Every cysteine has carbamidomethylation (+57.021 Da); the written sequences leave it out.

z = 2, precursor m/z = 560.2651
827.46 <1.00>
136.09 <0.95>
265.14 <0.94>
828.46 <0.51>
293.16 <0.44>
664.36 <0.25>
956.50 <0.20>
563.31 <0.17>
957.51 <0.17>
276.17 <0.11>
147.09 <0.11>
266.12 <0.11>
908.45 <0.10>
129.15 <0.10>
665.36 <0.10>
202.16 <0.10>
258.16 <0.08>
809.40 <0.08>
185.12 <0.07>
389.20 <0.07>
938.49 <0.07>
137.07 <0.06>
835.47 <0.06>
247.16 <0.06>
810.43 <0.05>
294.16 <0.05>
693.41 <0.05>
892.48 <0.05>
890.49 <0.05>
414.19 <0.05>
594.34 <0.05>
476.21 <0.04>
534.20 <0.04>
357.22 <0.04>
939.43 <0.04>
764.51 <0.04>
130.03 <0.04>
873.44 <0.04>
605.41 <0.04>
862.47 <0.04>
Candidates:
* YEYTSSLEK - high, 99%
Modified residues: none; Monoisotopic mass: 1118.5132 Da; Precursor error: +2.2 ppm; Intensity explained: 66%; Cleavages seen: 8 of 8; Observed mass: 1118.516 Da; Order not fixed by the main ion series: none
Assignments: y1+ 147.09; y2+ 276.17; y3+ 389.20; y4+ 476.21; y5+ 563.31; y6+ 664.36; y7+ 827.46; y7++ 414.19; y8+ 956.50; b2+ 293.16; y1-H2O+ 129.15; y2-H2O+ 258.16; y7-H2O+ 809.40; y8-H2O+ 938.49; a2+ 265.14; y6+ isotope 665.36; y7+ isotope 828.46

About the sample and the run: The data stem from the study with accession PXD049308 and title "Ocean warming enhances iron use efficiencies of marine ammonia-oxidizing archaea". Species of origin: Nitrosopumilus maritimus SCM1. The study asks how growth temperature and iron availability interact to shape iron requirements and iron use efficiency in the marine ammonia-oxidizing archaeon Nitrosopumilus maritimus SCM1. Cultures were grown at 23, 27 and 32 °C under low-iron (250 nM) and high-iron (1.25 µM) conditions, and whole-cell proteomes were compared. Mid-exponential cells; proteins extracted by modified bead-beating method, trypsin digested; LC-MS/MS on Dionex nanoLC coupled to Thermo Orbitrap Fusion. Sample details: strain: SCM1; material: whole cells; medium: trace metal clean medium with 1 mM ammonia. Enzymatic digestion was performed using trypsin. Recorded on Orbitrap Fusion. Low-resolution MS/MS; allow 0.5 m/z on fragment masses.